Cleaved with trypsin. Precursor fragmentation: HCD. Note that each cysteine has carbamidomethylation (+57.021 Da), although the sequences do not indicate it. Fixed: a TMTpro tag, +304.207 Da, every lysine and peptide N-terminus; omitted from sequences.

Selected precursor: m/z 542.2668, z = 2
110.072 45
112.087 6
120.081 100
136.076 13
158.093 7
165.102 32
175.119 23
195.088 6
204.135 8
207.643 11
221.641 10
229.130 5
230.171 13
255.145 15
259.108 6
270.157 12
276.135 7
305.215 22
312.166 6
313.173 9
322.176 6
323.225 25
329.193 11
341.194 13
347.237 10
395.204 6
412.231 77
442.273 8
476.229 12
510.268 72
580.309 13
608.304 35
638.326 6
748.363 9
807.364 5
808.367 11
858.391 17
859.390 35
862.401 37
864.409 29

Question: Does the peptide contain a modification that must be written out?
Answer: Yes. On the peptide: oxidation on M4.

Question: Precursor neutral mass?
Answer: 1082.519 Da = 2 × (m/z − 1.00728).

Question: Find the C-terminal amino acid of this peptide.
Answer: R, arginine.

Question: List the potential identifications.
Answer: MGDM(ox)GPR (0.95)

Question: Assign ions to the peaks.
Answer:
- 175.119: y1 +R
- 329.193: y3 +GP
- 476.229: y4 +M(ox)
- 608.304: b3 +MGD
- 158.093: y1-NH3
- 255.145: y2-NH3
- 312.166: y3-NH3
- 412.231: y4-CH4SO
- 748.363: b5-CH4SO
- 580.309: a3
- 510.268: prec-CH4SO++
- 112.087: immonium R-NH3
- 305.215: tag ion

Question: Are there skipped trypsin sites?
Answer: Zero.

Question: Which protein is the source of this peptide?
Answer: Paraspeckle component 1 (PSPC1, Q8WXF1, Homo sapiens), residues 393 to 399.

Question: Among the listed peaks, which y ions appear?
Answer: y1, y3 and y4.